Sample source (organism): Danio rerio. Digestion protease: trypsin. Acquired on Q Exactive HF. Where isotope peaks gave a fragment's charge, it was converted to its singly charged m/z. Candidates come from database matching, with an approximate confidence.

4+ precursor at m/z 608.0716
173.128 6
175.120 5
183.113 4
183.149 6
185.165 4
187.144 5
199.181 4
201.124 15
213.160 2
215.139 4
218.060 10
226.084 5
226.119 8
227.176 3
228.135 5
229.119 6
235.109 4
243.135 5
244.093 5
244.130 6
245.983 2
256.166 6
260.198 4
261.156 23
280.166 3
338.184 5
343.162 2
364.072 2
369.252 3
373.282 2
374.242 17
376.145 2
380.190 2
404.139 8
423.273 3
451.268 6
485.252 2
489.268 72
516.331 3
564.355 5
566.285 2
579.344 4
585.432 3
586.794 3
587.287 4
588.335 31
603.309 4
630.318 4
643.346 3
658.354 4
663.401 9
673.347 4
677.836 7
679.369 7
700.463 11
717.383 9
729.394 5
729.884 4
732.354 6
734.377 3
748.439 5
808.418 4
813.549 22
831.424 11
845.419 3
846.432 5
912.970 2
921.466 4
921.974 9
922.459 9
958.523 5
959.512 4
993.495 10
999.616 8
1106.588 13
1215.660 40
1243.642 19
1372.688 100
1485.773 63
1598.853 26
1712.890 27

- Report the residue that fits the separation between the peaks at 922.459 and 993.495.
  The two peaks differ by 71.036; this matches alanine (A), residue mass 71.037.

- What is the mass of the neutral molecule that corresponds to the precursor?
  With 1.00728 as the proton mass, (m/z − 1.00728) × 4 = 2428.257 Da.

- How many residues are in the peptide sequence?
  Number of residues: 21.

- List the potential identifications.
  LSIHIDENALHEILNEVDLNK
Confidence in the match: secure
Other contenders: n/a

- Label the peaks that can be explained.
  {"173.13": "a2", "183.11": "b2-H2O", "199.18": "IL-CO internal", "201.12": "b2", "215.14": "EI-CO internal", "226.08": "EN-H2O internal", "227.18": "IL internal", "228.14": "LN internal", "229.12": "ID internal", "243.14": "EI internal", "244.09": "EN internal", "244.13": "y2-NH3", "261.16": "y2", "338.18": "SIH internal", "343.16": "NEV internal", "374.24": "y3", "423.27": "a4", "451.27": "b4", "489.27": "y4", "564.36": "b5", "588.34": "y5", "677.84": "b12-H2O++", "679.37": "b6", "717.38": "y6", "734.38": "b13-H2O++", "808.42": "b7", "831.42": "y7", "912.97": "b16-NH3++", "921.47": "b16++", "922.46": "b8", "993.50": "b9", "1106.59": "b10", "1243.64": "b11", "1372.69": "b12", "1485.77": "b13", "1598.85": "b14", "1712.89": "b15"}

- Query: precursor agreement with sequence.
  The calculated m/z comes out at 608.0722, for an error of -1.0 ppm.

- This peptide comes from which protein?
  Glycerol-3-phosphate dehydrogenase, mitochondrial (gpd2, F1Q555), residues 654 to 674.

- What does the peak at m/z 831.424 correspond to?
  At m/z 831.424: y7, corresponding to the last 7 residues (NEVDLNK), charge 1+.